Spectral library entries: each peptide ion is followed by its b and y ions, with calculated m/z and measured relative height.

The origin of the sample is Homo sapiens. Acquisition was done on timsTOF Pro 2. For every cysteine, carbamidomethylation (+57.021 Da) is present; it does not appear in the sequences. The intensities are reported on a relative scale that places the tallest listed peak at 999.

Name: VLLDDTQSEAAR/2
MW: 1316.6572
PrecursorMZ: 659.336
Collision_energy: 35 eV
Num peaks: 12
317.193 999 y3+
441.271 236 b4+
446.236 226 y4+
533.268 416 y5+
556.298 270 b5+
661.326 411 y6+
762.374 768 y7+
872.436 51 b8+
877.401 498 y8+
992.428 570 y9+
1105.512 321 y10+
1218.596 182 y11+

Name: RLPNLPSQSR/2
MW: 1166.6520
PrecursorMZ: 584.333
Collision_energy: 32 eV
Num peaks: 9
270.192 999 b2+
481.288 530 b4+
574.294 883 y5+
594.372 965 b5+
687.378 612 y6+
778.457 781 b7+
898.474 843 y8+
906.516 231 b8+
1011.558 292 y9+

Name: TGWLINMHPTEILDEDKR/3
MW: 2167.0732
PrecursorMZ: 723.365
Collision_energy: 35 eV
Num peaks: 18
303.214 548 y2+
345.156 622 b3+
418.241 514 y3+
458.240 400 b4+
547.283 485 y4+
571.324 999 b5+
608.314 280 y10++
662.310 468 y5+
676.844 777 y11++
775.394 491 y6+
799.386 617 y13++
816.407 411 b7+
855.928 634 y14++
912.470 480 y15++
1005.509 400 y16++
1034.020 388 y17++
1215.622 240 y10+
1483.721 257 y12+

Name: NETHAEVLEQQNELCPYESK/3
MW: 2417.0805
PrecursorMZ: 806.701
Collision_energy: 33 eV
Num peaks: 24
363.187 884 y3+
392.171 789 y6++
526.251 471 y4+
553.237 872 b5+
623.304 706 y5+
634.285 579 y10++
640.299 751 b11++
682.279 401 b6+
697.321 681 b12++
761.842 662 b13++
762.835 579 y12++
781.348 668 b7+
783.334 999 y6+
819.377 490 y13++
894.432 490 b8+
896.418 922 y7+
898.399 821 b15++
1023.474 439 b9+
1025.461 420 y8+
1028.458 337 b17++
1151.533 452 b10+
1152.526 395 y19++
1279.591 439 b11+
1395.621 598 y11+

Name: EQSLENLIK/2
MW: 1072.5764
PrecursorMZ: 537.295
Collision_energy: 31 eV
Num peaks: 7
373.281 450 y3+
487.324 420 y4+
616.366 604 y5+
701.310 269 b6+
729.451 387 y6+
814.394 310 b7+
816.483 999 y7+

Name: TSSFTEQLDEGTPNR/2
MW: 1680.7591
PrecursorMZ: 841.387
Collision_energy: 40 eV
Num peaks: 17
289.162 214 y2+
386.215 520 y3+
423.187 210 b4+
487.262 219 y4+
524.235 235 b5+
544.284 223 y5+
653.278 327 b6+
673.326 226 y6+
781.336 184 b7+
788.353 999 y7+
894.420 159 b8+
901.437 292 y8+
1009.447 147 b9+
1029.496 477 y9+
1158.539 304 y10+
1195.511 175 b11+
1259.586 154 y11+